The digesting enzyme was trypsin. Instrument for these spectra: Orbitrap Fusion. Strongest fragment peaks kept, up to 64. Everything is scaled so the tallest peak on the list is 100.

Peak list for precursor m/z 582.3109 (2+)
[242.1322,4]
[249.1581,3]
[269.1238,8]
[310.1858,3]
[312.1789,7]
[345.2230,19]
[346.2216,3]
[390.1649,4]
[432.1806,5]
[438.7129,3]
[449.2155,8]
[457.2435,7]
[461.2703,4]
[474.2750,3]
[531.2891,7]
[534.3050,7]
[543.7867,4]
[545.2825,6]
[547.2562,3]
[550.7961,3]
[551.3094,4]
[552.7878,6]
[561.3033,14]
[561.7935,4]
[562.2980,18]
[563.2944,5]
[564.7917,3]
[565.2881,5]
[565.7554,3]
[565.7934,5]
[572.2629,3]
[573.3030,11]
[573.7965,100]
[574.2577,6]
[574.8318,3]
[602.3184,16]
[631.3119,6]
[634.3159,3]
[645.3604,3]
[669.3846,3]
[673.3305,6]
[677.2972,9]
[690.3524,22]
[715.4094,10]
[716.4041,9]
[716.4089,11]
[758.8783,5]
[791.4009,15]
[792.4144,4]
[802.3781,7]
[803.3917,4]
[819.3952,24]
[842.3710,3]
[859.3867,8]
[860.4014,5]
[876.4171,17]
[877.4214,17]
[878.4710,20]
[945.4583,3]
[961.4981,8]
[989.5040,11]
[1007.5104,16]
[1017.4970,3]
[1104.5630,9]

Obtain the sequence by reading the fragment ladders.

The precursor at m/z 582.3109, charge 2+, has a neutral mass of 1162.607 Da.

y series | from C-terminus | start H2O + H+ (19.018):
y? 345.2230: +326.2052 = a gap of unknown composition
y? 602.3184: +257.0954 = a gap that fits C(+57.02) + P, or E + Q (order open)
y? 715.4094: +113.0910 = L/I
y? 878.4710: +163.0616 = Y
y? 1007.5104: +129.0394 = E
What remains between the final y ion and the whole peptide (MH+)? 156.10 = R

The b series goes from the N-terminus, and its starting value is a proton (1.007):
b? 449.2155: +448.2082 = a gap of unknown composition
b? 562.2980: +113.0825 = L/I
b? 690.3524: +128.0544 = Q
b? 819.3952: +129.0428 = E
b? 876.4171: +57.0219 = G
b? 989.5040: +113.0869 = L/I
Step from the last b ion to MH+ less water: 156.10 = R

The peptide comes out as REYIQEGLR, calculated mass 1162.609 Da. The steps do not tell L from I, so the letters chosen there are not shown by the ladders.

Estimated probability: 99%
Fragment ions: parent-17^2 (573.7965) | b6 (819.3952) | b5 (690.3524) | y7 (878.4710) | y3 (345.2230) | b4 (562.2980) | b7 13C (877.4214) | b7 (876.4171) | y5 (602.3184) | y8 (1007.5104) | a6 (791.4009) | parent-18^2 (573.3030) | b8 (989.5040) | y6 (715.4094) | b7-17 (859.3867) | b3 (449.2155) | b2-17 (269.1238) | y4-17 (457.2435) | b6-17 (802.3781) | a4 (534.3050) | b5-17 (673.3305) | b3-17 (432.1806) | b7^2 (438.7129)